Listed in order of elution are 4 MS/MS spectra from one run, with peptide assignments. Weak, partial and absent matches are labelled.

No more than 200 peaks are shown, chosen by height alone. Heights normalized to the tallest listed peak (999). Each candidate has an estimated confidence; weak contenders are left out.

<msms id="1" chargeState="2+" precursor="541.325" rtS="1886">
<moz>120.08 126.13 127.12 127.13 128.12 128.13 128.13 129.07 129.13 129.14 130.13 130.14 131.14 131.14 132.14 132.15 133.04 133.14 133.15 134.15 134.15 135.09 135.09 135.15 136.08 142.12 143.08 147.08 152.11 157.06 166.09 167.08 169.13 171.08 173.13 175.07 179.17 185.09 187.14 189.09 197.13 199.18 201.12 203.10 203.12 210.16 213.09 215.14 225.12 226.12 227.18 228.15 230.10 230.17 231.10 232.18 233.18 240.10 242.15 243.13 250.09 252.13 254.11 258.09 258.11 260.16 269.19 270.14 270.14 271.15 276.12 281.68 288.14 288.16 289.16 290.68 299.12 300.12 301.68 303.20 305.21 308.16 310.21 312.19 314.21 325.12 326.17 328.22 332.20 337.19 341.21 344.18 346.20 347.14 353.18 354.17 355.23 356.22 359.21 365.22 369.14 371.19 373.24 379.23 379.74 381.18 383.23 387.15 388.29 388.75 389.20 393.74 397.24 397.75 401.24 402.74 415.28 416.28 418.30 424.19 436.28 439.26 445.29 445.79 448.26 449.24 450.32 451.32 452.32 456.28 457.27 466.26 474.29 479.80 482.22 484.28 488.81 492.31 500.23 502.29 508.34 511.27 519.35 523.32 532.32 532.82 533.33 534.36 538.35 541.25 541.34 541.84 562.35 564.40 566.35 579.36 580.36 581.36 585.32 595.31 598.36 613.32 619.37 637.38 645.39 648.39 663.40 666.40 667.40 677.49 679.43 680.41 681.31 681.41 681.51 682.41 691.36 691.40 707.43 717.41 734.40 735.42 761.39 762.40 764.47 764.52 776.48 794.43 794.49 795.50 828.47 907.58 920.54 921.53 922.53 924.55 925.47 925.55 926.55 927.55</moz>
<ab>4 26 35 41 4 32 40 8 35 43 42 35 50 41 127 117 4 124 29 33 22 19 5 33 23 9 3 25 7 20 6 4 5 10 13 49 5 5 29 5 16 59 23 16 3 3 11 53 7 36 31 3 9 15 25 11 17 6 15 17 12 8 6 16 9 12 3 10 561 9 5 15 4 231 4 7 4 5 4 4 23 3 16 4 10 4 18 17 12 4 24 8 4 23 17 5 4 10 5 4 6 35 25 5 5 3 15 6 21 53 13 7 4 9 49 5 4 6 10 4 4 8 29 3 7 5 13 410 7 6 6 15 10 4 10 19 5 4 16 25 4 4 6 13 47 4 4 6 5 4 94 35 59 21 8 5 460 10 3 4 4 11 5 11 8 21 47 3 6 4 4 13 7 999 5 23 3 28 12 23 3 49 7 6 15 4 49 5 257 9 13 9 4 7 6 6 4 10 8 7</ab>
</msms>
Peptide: SSLLTEK[TMTpro] (90%) or SSILTEK[TMTpro] (5%)
These differ only by I and L, which have the same mass.
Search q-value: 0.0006 | Neutral mass: 1080.635 Da
Peak labels, assuming the first: 451.32 is y1, 580.36 is y2, 681.41 is y3, 794.49 is y4, 397.75 is y4 2+, 907.58 is y5, 175.07 is b2, 288.16 is b3, 401.24 is b4, 502.29 is b5, 562.35 is y2-H2O, 663.40 is y3-H2O, 776.48 is y4-H2O, 388.75 is y4-H2O 2+, 445.29 is y5-H2O 2+, 488.81 is y6-H2O 2+, 157.06 is b2-H2O, 270.14 is b3-H2O, 383.23 is b4-H2O, 484.28 is b5-H2O, 613.32 is b6-H2O, 147.08 is a2, 260.16 is a3, 373.24 is a4, 474.29 is a5, 532.32 is precursor-H2O 2+, 173.13 is internal SL-CO, 187.14 is internal LT-CO, 197.13 is internal LT-H2O, 199.18 is internal LL-CO, 201.12 is internal SL, 203.10 is internal TE-CO, 213.09 is internal TE-H2O, 215.14 is internal LT, 227.18 is internal LL, 231.10 is internal TE, 310.21 is internal LLT-H2O, 314.21 is internal SLL, 326.17 is internal LTE-H2O, 328.22 is internal LLT, 344.18 is internal LTE, 457.27 is internal LLTE, 305.21 is whole tag, 126.13 is reporter ion, 127.12 is reporter ion, 127.13 is reporter ion, 128.13 is reporter ion, 128.13 is reporter ion, 129.13 is reporter ion, 129.14 is reporter ion, 130.13 is reporter ion, 130.14 is reporter ion, 131.14 is reporter ion, 131.14 is reporter ion, 132.14 is reporter ion, 132.15 is reporter ion, 133.14 is reporter ion, 133.15 is reporter ion, 134.15 is reporter ion, 134.15 is reporter ion, 135.15 is reporter ion, 271.15 is b3-H2O M+1, 289.16 is b3 M+1, 445.79 is y5-H2O 2+ M+1, 452.32 is y1 M+1, 532.82 is precursor-H2O 2+ M+1, 533.33 is precursor-H2O 2+ M+2, 581.36 is y2 M+1, 682.41 is y3 M+1, 795.50 is y4 M+1

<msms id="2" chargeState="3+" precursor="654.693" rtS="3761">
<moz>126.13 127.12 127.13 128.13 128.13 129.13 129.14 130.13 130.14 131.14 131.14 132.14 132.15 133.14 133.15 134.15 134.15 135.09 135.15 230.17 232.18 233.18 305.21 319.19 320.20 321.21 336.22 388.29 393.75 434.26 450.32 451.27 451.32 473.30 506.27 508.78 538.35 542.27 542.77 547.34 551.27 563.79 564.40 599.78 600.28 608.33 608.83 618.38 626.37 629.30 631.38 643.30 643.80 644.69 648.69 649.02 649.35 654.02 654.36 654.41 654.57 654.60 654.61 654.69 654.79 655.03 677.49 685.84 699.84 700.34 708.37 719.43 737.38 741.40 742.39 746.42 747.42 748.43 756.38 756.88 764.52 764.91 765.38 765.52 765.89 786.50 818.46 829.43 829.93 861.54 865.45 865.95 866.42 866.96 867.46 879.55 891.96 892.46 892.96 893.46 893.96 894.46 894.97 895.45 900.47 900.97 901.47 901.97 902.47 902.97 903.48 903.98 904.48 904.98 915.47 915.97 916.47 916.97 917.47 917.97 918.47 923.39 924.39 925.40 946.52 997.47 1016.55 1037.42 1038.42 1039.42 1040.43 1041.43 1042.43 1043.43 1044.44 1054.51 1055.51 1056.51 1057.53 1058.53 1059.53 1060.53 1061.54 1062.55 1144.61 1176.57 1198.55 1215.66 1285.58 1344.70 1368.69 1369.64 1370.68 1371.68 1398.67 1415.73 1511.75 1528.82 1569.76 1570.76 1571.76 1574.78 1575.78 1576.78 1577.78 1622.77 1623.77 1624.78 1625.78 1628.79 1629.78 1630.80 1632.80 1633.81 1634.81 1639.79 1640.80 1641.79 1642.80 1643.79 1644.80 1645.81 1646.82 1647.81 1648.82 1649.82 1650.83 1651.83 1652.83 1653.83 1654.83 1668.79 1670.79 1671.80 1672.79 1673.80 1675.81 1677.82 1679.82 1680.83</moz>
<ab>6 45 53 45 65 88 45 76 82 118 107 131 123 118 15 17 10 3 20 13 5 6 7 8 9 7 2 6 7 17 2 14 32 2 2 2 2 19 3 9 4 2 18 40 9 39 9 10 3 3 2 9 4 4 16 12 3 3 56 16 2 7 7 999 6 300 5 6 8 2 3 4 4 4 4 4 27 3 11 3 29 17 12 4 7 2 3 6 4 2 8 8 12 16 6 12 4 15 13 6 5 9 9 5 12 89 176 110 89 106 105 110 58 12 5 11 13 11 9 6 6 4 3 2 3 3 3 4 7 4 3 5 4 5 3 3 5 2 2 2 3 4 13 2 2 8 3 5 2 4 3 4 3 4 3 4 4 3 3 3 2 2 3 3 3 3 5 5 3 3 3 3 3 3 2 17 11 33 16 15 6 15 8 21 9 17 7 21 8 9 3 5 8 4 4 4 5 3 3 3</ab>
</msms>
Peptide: not identified
Neutral mass: 1961.057 Da

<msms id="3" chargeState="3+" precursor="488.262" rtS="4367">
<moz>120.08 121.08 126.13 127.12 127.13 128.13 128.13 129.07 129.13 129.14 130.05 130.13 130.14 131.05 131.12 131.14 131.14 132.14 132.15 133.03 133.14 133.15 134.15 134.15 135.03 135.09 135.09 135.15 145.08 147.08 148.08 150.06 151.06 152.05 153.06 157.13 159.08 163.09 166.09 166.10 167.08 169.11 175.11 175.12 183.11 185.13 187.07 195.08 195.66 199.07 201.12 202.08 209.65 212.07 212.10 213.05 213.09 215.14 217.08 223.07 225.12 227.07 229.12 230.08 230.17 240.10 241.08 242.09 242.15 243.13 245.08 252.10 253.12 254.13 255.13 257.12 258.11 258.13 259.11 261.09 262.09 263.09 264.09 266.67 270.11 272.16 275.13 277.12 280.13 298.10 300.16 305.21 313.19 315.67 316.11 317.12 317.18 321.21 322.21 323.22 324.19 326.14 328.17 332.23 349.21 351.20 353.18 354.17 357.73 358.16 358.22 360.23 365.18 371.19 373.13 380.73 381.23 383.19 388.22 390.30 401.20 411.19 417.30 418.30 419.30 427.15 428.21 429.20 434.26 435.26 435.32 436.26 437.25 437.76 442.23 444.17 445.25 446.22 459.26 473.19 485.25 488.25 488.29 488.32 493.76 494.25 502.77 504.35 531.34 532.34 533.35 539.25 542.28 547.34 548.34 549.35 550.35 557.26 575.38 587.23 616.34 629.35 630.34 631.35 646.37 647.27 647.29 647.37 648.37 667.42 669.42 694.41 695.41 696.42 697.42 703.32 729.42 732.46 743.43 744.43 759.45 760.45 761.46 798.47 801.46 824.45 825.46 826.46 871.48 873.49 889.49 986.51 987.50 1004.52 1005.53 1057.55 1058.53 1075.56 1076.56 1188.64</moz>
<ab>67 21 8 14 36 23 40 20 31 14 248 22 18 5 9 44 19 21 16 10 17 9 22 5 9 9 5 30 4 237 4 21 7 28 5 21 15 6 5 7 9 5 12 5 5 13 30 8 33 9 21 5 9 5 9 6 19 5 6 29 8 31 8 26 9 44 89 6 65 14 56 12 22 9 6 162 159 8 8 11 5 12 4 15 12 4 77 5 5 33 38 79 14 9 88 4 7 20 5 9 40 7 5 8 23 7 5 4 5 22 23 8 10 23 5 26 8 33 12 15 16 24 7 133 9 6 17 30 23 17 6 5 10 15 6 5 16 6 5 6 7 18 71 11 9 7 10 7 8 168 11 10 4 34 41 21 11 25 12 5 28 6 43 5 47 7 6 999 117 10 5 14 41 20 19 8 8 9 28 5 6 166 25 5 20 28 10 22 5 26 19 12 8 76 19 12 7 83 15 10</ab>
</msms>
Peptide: [TMTpro]-LNDLEDALQQ (99%)
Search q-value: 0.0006 | Protein match: Keratin, type II cytoskeletal 1 (KRT1, P04264) | Neutral mass: 1461.764 Da
Peak labels: 147.08 is y1, 275.13 is y2, 388.22 is y3, 459.26 is y4, 703.32 is y6, 418.30 is b1, 532.34 is b2, 647.37 is b3, 760.45 is b4, 889.49 is b5, 1004.52 is b6, 1075.56 is b7, 1188.64 is b8, 129.07 is y1-H2O, 257.12 is y2-H2O, 258.11 is y2-NH3, 371.19 is y3-NH3, 442.23 is y4-NH3, 557.26 is y5-NH3, 629.35 is b3-H2O, 630.34 is b3-NH3, 743.43 is b4-NH3, 871.48 is b5-H2O, 986.51 is b6-H2O, 987.50 is b6-NH3, 1057.55 is b7-H2O, 1058.53 is b7-NH3, 390.30 is a1, 504.35 is a2, 732.46 is a4, 157.13 is internal AL-CO, 159.08 is internal DA-CO, 185.13 is internal AL, 187.07 is internal DA, 201.12 is internal DL-CO, 202.08 is internal ND-CO, 215.14 is internal LE-CO, 217.08 is internal ED-CO, 225.12 is internal LE-H2O, 227.07 is internal ED-H2O, 229.12 is internal DL, 230.08 is internal ND, 242.15 is internal LQ, 243.13 is internal LE, 245.08 is internal ED, 298.10 is internal EDA-H2O, 300.16 is internal DAL, 313.19 is internal ALQ, 316.11 is internal EDA, 358.16 is internal DLE, 428.21 is internal DALQ, 429.20 is internal LEDA, 473.19 is internal DLED, 305.21 is whole tag, 126.13 is reporter ion, 127.12 is reporter ion, 127.13 is reporter ion, 128.13 is reporter ion, 128.13 is reporter ion, 129.13 is reporter ion, 129.14 is reporter ion, 130.13 is reporter ion, 130.14 is reporter ion, 131.14 is reporter ion, 131.14 is reporter ion, 132.14 is reporter ion, 132.15 is reporter ion, 133.14 is reporter ion, 133.15 is reporter ion, 134.15 is reporter ion, 134.15 is reporter ion, 135.15 is reporter ion, 148.08 is y1 M+1, 258.13 is y2-H2O M+1, 259.11 is y2-NH3 M+1, 317.12 is internal EDA M+1, 419.30 is b1 M+1, 533.35 is b2 M+1, 631.35 is b3-NH3 M+1, 648.37 is b3 M+1, 744.43 is b4-NH3 M+1, 761.46 is b4 M+1, 1005.53 is b6 M+1, 1076.56 is b7 M+1

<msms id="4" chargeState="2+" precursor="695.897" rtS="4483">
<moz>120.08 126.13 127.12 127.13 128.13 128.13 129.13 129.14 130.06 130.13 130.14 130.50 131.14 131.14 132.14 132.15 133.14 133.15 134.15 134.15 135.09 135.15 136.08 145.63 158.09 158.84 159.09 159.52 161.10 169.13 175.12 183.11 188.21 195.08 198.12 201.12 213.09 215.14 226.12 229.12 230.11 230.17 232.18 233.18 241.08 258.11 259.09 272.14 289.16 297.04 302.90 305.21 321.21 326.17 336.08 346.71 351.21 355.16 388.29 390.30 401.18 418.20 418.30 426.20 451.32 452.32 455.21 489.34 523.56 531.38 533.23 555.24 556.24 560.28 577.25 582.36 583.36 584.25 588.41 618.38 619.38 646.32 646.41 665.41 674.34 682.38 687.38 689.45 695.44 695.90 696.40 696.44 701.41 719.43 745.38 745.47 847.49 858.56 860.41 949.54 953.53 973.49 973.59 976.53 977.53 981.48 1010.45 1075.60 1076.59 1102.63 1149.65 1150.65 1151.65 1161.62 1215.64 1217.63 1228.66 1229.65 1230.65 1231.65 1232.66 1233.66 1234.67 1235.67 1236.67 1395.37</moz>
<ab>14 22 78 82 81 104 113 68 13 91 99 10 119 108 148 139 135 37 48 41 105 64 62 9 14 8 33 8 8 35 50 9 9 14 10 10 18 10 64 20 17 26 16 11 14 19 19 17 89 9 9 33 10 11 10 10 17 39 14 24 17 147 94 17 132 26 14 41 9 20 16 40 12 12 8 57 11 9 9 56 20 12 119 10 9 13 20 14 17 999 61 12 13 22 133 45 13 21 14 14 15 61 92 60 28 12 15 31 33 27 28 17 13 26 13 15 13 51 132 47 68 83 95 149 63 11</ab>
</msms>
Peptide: [TMTpro]-ILDVLDENR (99%)
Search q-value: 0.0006 | Protein match: Mitochondrial fission factor (Mff, Q6PCP5) | Neutral mass: 1389.779 Da
Peak labels: 175.12 is y1, 289.16 is y2, 418.20 is y3, 533.23 is y4, 646.32 is y5, 745.38 is y6, 860.41 is y7, 973.49 is y8, 418.30 is b1, 531.38 is b2, 646.41 is b3, 745.47 is b4, 858.56 is b5, 973.59 is b6, 1102.63 is b7, 158.09 is y1-NH3, 272.14 is y2-NH3, 401.18 is y3-NH3, 390.30 is a1, 687.38 is precursor-NH3 2+, 695.90 is precursor 2+, 305.21 is whole tag, 126.13 is reporter ion, 127.12 is reporter ion, 127.13 is reporter ion, 128.13 is reporter ion, 128.13 is reporter ion, 129.13 is reporter ion, 129.14 is reporter ion, 130.13 is reporter ion, 130.14 is reporter ion, 131.14 is reporter ion, 131.14 is reporter ion, 132.14 is reporter ion, 132.15 is reporter ion, 133.14 is reporter ion, 133.15 is reporter ion, 134.15 is reporter ion, 134.15 is reporter ion, 135.15 is reporter ion, 696.40 is precursor 2+ M+1

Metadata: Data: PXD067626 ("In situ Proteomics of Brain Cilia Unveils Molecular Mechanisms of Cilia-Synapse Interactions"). Species sampled: Mus musculus. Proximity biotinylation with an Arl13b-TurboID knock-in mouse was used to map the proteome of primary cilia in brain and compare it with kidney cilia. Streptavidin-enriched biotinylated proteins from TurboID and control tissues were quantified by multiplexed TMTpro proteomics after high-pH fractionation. Streptavidin bead enrichment of biotinylated proteins, on-bead trypsin digestion, TMTpro labelling, pooling, high-pH reversed-phase fractionation (6 or 12 fractions); nanoLC on Accucore C18 with FAIMS on Orbitrap Exploris 480 or Ascend, HCD MS2. Sample details: extract: streptavidin-enriched biotinylated proteins; fraction: fraction 3. The peptides come from proteins digested with trypsin. Fragmentation method: HCD.